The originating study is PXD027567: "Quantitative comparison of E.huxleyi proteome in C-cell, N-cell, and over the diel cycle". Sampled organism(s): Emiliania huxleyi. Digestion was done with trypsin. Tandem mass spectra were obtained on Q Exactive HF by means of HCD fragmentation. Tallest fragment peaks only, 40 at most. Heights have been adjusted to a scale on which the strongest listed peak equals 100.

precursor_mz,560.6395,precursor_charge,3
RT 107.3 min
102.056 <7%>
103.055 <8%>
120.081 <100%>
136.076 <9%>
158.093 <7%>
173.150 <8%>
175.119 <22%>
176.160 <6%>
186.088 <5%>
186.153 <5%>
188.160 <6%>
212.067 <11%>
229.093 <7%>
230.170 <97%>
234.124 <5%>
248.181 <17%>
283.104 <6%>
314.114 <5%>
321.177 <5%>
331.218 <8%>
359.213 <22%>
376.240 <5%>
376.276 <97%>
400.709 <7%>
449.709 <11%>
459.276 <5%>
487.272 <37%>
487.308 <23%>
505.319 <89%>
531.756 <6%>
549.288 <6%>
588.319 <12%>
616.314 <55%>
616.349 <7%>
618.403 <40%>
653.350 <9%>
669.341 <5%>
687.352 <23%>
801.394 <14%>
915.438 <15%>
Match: [TMT6plex]-EQEANNFLEK[TMT6plex] (99%)
Modifications: a TMT 6/10/11-plex tag on the N-terminus and a TMT 6/10/11-plex tag on K10
Theoretical neutral mass: 1678.8932 Da
Mass error: +2.1 ppm
Explained intensity: 80%
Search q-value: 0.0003
Neutral mass: 1678.897 Da
Residues the ladder does not order: none
Peak labels:
y1: 376.276
y2: 505.319
y3: 618.403
b1: 359.213
b2: 487.272
b3: 616.314
b4: 687.352
b5: 801.394
b6: 915.438
y2-H2O: 487.308
b4-H2O: 669.341
a1: 331.218
a2: 459.276
a3: 588.319
internal AN-CO: 158.093
internal AN: 186.088
internal NN: 229.093
imm E: 102.056
imm F: 120.081
tag ion: 230.170